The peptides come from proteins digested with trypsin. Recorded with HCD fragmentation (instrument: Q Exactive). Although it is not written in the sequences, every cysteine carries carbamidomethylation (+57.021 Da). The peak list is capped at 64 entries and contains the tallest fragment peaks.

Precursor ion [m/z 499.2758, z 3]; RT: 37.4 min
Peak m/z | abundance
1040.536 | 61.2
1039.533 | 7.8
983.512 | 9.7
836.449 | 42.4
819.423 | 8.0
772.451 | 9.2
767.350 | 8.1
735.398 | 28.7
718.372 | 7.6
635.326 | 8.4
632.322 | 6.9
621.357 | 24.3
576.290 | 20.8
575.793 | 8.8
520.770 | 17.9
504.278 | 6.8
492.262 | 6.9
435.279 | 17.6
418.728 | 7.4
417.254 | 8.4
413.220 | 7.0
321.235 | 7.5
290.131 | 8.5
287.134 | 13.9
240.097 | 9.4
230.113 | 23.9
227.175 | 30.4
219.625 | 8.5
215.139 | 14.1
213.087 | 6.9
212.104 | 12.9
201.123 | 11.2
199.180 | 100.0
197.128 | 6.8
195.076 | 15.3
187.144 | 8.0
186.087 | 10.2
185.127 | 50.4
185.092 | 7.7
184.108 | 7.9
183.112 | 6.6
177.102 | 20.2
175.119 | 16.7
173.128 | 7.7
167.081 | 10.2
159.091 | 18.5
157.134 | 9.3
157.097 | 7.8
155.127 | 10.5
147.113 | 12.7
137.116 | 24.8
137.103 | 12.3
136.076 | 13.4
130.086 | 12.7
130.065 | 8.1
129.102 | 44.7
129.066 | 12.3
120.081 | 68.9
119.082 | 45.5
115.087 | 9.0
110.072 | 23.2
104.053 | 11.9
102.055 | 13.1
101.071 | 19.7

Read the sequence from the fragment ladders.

At charge 3+, a precursor m/z of 499.2758 gives a neutral mass of 1494.806 Da.

Start at 19.018 (water plus a proton) and follow the y series from the C-terminus:
y1 185.127: +166.109 = R(+10.01)
y2 321.235: +136.108 = K(+8.01)
y3 435.279: +114.044 = N
y4 621.357: +186.078 = W
y5 735.398: +114.041 = N
y6 836.449: +101.051 = T
y7 983.512: +147.063 = F
y8 1040.536: +57.024 = G
Mass difference, last y ion to MH+: 455.28 = residues not identified by this step

Reading, N- to C-terminus: <455.28>GFTNWNK[Label:13C(6)15N(2)]R[Label:13C(6)15N(4)] (unresolved stretches are given as masses).

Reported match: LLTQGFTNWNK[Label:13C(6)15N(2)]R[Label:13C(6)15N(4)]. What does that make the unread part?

The gap of 455.28 is LLTQ, calculated 455.274.
Its calculated mass is 1494.806 Da, and the precursor gives 1494.806.

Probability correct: 99%
Assigned peaks: y_1 (185.127), y_2 (321.235), y_3 (435.279), y_4 (621.357), y_5 (735.398), y_6 (836.449), y_6^2+ (418.728), y_7 (983.512), y_7^2+ (492.262), y_8 (1040.536), y_8^2+ (520.770), y_10^2+ (635.326), b_2 (227.175), y_5-NH3 (718.372), y_6-NH3 (819.423), y_9-H2O^2+ (575.793), y_9-NH3^2+ (576.290), a_2 (199.180), QG internal (186.087), LT-CO internal (187.144), LT-H2O internal (197.128), TQ-H2O internal (212.104), LT internal (215.139), TQ internal (230.113), TQG internal (287.134), immonium Q (101.071), immonium F (120.081), immonium W (159.091)